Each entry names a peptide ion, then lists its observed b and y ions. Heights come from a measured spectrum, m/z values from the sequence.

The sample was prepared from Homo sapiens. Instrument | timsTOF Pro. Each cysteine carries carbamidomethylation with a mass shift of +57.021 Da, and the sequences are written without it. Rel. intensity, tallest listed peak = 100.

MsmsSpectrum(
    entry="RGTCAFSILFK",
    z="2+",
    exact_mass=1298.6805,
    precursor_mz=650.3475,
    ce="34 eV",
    ions=[(294.181, 100, "y2+"), (407.265, 84, "y3+"), (546.245, 78, "b5+"), (607.381, 49, "y5+"), (693.314, 59, "b6+"), (780.346, 63, "b7+"), (893.430, 77, "b8+"), (1006.514, 51, "b9+"), (1153.582, 47, "b10+")]
)

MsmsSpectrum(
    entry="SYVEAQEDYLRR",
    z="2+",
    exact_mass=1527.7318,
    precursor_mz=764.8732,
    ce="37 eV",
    ions=[(251.103, 31, "b2+"), (350.171, 32, "b3+"), (479.214, 77, "b4+"), (550.251, 56, "b5+"), (607.367, 58, "y4+"), (722.394, 65, "y5+"), (807.352, 100, "b7+"), (851.437, 31, "y6+"), (979.496, 57, "y7+"), (1050.533, 13, "y8+"), (1179.575, 88, "y9+")]
)

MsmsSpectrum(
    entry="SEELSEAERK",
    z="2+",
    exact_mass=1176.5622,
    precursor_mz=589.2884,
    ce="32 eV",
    ions=[(217.082, 15, "b2+"), (303.214, 20, "y2+"), (346.124, 47, "b3+"), (432.257, 21, "y3+"), (459.209, 26, "b4+"), (503.294, 36, "y4+"), (546.241, 16, "b5+"), (632.336, 35, "y5+"), (675.283, 9, "b6+"), (719.368, 100, "y6+"), (832.452, 34, "y7+"), (961.495, 30, "y8+"), (1031.464, 7, "b9+"), (1090.537, 5, "y9+")]
)

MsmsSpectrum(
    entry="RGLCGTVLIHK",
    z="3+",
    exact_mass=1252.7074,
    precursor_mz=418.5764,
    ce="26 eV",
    ions=[(284.172, 100, "y2+"), (323.160, 62, "b6++"), (327.214, 39, "b3+"), (397.256, 52, "y3+"), (487.245, 50, "b4+"), (510.340, 20, "y4+"), (544.266, 40, "b5+"), (609.408, 41, "y5+"), (645.314, 86, "b6+"), (710.456, 56, "y6+"), (744.382, 44, "b7+"), (767.477, 25, "y7+")]
)

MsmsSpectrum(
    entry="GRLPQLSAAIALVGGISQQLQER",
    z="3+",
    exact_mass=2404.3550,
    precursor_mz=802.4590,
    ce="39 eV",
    ions=[(304.162, 26, "y2+"), (327.214, 53, "b3+"), (401.214, 29, "y6++"), (412.243, 40, "b8++"), (424.267, 15, "b4+"), (432.220, 36, "y3+"), (447.761, 100, "b9++"), (501.272, 19, "y8++"), (504.303, 39, "b10++"), (539.822, 58, "b11++"), (545.304, 51, "y4+"), (596.364, 20, "b12++"), (607.828, 24, "y11++"), (645.898, 21, "b13++"), (664.370, 32, "y12++"), (665.409, 20, "b6+"), (673.363, 30, "y5+"), (702.920, 40, "b15++"), (752.441, 24, "b7+"), (801.421, 25, "y6+"), (802.978, 41, "b17++"), (823.478, 21, "b8+"), (888.453, 37, "y7+"), (894.516, 41, "b9+"), (927.526, 5, "y18++"), (931.036, 28, "b19++"), (1001.537, 17, "y8+"), (1007.600, 24, "b10+"), (1051.608, 5, "b21++"), (1058.559, 33, "y9+"), (1078.637, 16, "b11+"), (1096.624, 6, "y21++"), (1115.580, 28, "y10+"), (1191.721, 19, "b12+"), (1214.649, 13, "y11+"), (1290.789, 18, "b13+"), (1327.733, 21, "y12+"), (1347.811, 11, "b14+")]
)

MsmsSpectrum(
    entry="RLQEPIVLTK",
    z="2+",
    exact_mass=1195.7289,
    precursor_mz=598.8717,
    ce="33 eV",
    ions=[(248.160, 100, "y2+"), (270.192, 79, "b2+"), (361.245, 16, "y3+"), (460.313, 79, "y4+"), (527.294, 70, "b4+"), (624.346, 65, "b5+"), (670.450, 25, "y6+"), (737.430, 93, "b6+"), (836.499, 54, "b7+"), (927.551, 56, "y8+"), (949.583, 72, "b8+"), (1050.631, 78, "b9+")]
)

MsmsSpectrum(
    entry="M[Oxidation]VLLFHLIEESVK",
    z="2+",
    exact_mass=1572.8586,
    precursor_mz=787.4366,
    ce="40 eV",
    ions=[(247.111, 70, "b2+"), (333.213, 100, "y3+"), (360.195, 46, "b3+"), (462.256, 29, "y4+"), (473.279, 52, "b4+"), (591.298, 58, "y5+"), (620.348, 44, "b5+"), (704.383, 43, "y6+"), (757.407, 77, "b6+"), (817.467, 31, "y7+"), (870.491, 21, "b7+"), (954.525, 40, "y8+"), (983.575, 40, "b8+"), (1101.594, 31, "y9+"), (1112.617, 19, "b9+"), (1214.678, 39, "y10+"), (1241.660, 9, "b10+"), (1328.692, 47, "b11+")]
)

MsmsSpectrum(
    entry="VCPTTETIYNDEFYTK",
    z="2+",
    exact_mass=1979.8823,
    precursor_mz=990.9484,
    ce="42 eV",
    ions=[(260.106, 66, "b2+"), (357.159, 31, "b3+"), (411.224, 26, "y3+"), (458.207, 47, "b4+"), (558.292, 64, "y4+"), (559.254, 23, "b5+"), (687.335, 15, "y5+"), (688.297, 81, "b6+"), (789.345, 64, "b7+"), (802.362, 28, "y6+"), (902.429, 46, "b8+"), (916.405, 51, "y7+"), (1065.492, 11, "b9+"), (1079.468, 100, "y8+"), (1179.535, 49, "b10+"), (1192.552, 33, "y9+"), (1293.600, 50, "y10+"), (1294.562, 18, "b11+"), (1422.642, 36, "y11+"), (1423.605, 41, "b12+"), (1523.690, 18, "y12+")]
)

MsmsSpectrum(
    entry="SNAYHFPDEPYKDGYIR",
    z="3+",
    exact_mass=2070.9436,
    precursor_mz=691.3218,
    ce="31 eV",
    ions=[(202.082, 42, "b2+"), (273.119, 46, "b3+"), (376.208, 35, "y6++"), (436.183, 19, "b4+"), (457.740, 26, "y7++"), (506.267, 69, "y8++"), (508.288, 25, "y4+"), (531.220, 37, "b9++"), (570.788, 49, "y9++"), (573.242, 52, "b5+"), (579.746, 23, "b10++"), (623.315, 93, "y5+"), (676.828, 45, "y11++"), (720.310, 43, "b6+"), (725.325, 11, "b12++"), (750.362, 100, "y12++"), (751.410, 62, "y6+"), (782.839, 30, "b13++"), (817.363, 20, "b7+"), (818.891, 88, "y13++"), (900.423, 22, "y14++"), (914.473, 22, "y7+"), (932.390, 53, "b8+"), (935.942, 38, "y15++"), (949.423, 26, "b16++"), (992.963, 17, "y16++"), (1011.526, 21, "y8+"), (1061.432, 29, "b9+"), (1140.568, 21, "y9+"), (1255.595, 21, "y10+"), (1321.548, 12, "b11+"), (1352.648, 15, "y11+")]
)

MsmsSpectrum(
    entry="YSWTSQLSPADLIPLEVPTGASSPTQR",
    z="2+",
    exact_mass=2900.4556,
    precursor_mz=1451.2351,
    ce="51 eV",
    ions=[(303.178, 70, "y2+"), (501.278, 44, "y4+"), (538.230, 91, "b4+"), (588.310, 55, "y5+"), (625.262, 100, "b5+"), (675.342, 40, "y6+"), (746.379, 9, "y7+"), (753.320, 9, "b6+"), (866.404, 62, "b7+"), (953.436, 30, "b8+"), (1001.501, 48, "y10+"), (1100.569, 27, "y11+"), (1229.612, 58, "y12+"), (1349.637, 21, "b12+"), (1439.749, 34, "y14+"), (1462.721, 11, "b13+")]
)

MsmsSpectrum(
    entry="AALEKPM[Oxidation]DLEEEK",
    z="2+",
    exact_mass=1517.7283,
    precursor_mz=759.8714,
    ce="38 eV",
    ions=[(256.166, 30, "b3+"), (385.208, 50, "b4+"), (405.198, 100, "y3+"), (513.303, 67, "b5+"), (534.241, 30, "y4+"), (647.325, 34, "y5+"), (762.352, 43, "y6+"), (872.418, 10, "b8+"), (909.387, 10, "y7+"), (985.502, 36, "b9+"), (1006.440, 21, "y8+"), (1114.545, 36, "b10+"), (1134.535, 22, "y9+"), (1243.588, 23, "b11+"), (1263.577, 50, "y10+"), (1372.630, 14, "b12+")]
)

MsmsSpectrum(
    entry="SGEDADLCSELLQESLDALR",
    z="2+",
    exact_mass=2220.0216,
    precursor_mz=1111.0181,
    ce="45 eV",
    ions=[(288.203, 77, "y2+"), (359.240, 55, "y3+"), (389.130, 56, "b4+"), (460.167, 52, "b5+"), (474.267, 67, "y4+"), (575.194, 43, "b6+"), (674.383, 44, "y6+"), (688.278, 100, "b7+"), (803.426, 43, "y7+"), (848.309, 33, "b8+"), (931.484, 25, "y8+"), (1044.568, 11, "y9+"), (1157.652, 34, "y10+"), (1177.468, 33, "b11+"), (1290.552, 24, "b12+"), (1373.727, 23, "y12+")]
)

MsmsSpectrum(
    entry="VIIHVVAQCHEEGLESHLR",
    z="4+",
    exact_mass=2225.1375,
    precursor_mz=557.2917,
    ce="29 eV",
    ions=[(213.160, 28, "b2+"), (256.651, 48, "y4++"), (288.203, 18, "y2+"), (326.244, 23, "b3+"), (425.262, 40, "y3+"), (463.303, 35, "b4+"), (470.746, 12, "y8++"), (510.787, 31, "b9++"), (512.294, 100, "y4+"), (535.267, 42, "y9++"), (562.371, 46, "b5+"), (579.316, 11, "b10++"), (603.797, 27, "y10++"), (641.337, 50, "y5+"), (643.837, 8, "b11++"), (661.440, 34, "b6+"), (683.812, 24, "y11++"), (708.359, 26, "b12++"), (732.477, 10, "b7+"), (736.869, 12, "b13++"), (747.841, 23, "y12++"), (754.421, 20, "y6+"), (783.360, 24, "y13++"), (793.411, 21, "b14++"), (811.442, 25, "y7+"), (832.894, 18, "y14++"), (857.933, 31, "b15++"), (860.535, 9, "b8+"), (882.428, 21, "y15++"), (940.485, 18, "y8+"), (950.958, 36, "y16++"), (1020.566, 21, "b9+"), (1069.527, 18, "y9+"), (1206.586, 19, "y10+")]
)